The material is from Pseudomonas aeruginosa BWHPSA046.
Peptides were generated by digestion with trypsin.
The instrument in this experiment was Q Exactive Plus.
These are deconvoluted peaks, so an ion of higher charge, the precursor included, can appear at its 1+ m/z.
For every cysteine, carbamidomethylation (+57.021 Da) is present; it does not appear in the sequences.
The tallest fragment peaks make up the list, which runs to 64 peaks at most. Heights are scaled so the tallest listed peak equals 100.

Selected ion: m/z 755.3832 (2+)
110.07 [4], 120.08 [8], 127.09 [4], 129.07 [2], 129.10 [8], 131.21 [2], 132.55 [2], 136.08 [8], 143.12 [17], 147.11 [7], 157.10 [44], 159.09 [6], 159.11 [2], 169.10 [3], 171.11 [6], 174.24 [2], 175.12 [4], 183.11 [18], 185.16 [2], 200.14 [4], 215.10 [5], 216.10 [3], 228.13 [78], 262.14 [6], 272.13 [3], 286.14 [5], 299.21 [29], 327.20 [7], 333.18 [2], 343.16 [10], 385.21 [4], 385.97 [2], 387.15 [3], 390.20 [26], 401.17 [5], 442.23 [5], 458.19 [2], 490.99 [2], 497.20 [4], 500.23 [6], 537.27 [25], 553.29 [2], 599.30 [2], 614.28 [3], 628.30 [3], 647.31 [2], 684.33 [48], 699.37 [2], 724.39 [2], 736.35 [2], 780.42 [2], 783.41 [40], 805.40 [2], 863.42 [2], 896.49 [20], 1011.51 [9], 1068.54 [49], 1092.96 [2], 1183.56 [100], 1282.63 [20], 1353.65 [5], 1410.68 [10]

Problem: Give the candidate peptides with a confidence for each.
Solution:
* VGAVDGDIVFFGADK | very strong

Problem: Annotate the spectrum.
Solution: immonium F 120.08; int(GA) 129.07; a2 129.10; int(AV-CO) 143.12; y1 147.11; b2 157.10; int(AV) 171.11; a3 200.14; int(VD) 215.10; b3 228.13; y2 262.14; int(AVD) 286.14; a4 299.21; b4 327.20; y3 333.18; int(GAVD) 343.16; int(GDIV) 385.21; int(VDGD) 387.15; y4 390.20; int(DGDI) 401.17; b5 442.23; y5 537.27; b7 614.28; y6 684.33; y7 783.41; y8 896.49; y9 1011.51; y10 1068.54; y11 1183.56; y12 1282.63; y14 1410.68

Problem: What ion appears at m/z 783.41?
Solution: m/z 783.41 corresponds to y7, i.e. the last 7 residues (VFFGADK), charge 1+.